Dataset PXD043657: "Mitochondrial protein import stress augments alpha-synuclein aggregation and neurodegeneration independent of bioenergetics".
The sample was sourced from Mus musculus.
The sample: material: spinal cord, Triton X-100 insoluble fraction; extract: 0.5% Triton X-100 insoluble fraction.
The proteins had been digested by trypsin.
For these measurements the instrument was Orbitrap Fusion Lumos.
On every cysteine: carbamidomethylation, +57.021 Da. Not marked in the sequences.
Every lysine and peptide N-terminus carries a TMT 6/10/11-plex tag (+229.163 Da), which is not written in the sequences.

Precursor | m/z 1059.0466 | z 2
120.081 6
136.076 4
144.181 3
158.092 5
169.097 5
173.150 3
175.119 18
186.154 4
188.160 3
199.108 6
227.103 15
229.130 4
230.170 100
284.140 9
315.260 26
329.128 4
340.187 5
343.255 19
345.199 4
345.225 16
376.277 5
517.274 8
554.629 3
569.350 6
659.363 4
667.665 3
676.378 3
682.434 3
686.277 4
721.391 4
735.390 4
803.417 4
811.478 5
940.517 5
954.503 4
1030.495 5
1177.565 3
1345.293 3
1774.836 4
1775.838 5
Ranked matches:
1. LPELEEFPWTEGDVAR	99%
Share of listed intensity explained: 71% | Bond coverage: 9 of 15 | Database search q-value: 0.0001 | Protein: Ankyrin repeat and BTB/POZ domain-containing protein 2 (Abtb2, Q7TQI7) | Location: 91-106 | Species: Mus musculus | Observed mass: 2116.079 Da
Interpreted peaks:
120.081 6 F immonium
136.076 4 unassigned
144.181 3 unassigned
158.092 5 y1-NH3
169.097 5 unassigned
173.150 3 unassigned
175.119 18 y1
186.154 4 unassigned
188.160 3 unassigned
199.108 6 unassigned
227.103 15 unassigned
229.130 4 y2-NH3
230.170 100 intact tag
284.140 9 unassigned
315.260 26 a1
329.128 4 unassigned
340.187 5 int(PEL)
343.255 19 b1
345.199 4 unassigned
345.225 16 y3
376.277 5 unassigned
517.274 8 y5
554.629 3 unassigned
569.350 6 b3
659.363 4 unassigned
667.665 3 unassigned
676.378 3 unassigned
682.434 3 b4
686.277 4 int(PWTEGD)
721.391 4 unassigned
735.390 4 unassigned
803.417 4 unassigned
811.478 5 b5
940.517 5 b6
954.503 4 unassigned
1030.495 5 y9
1177.565 3 y10
1345.293 3 unassigned
1774.836 4 y15
1775.838 5 y15 M+1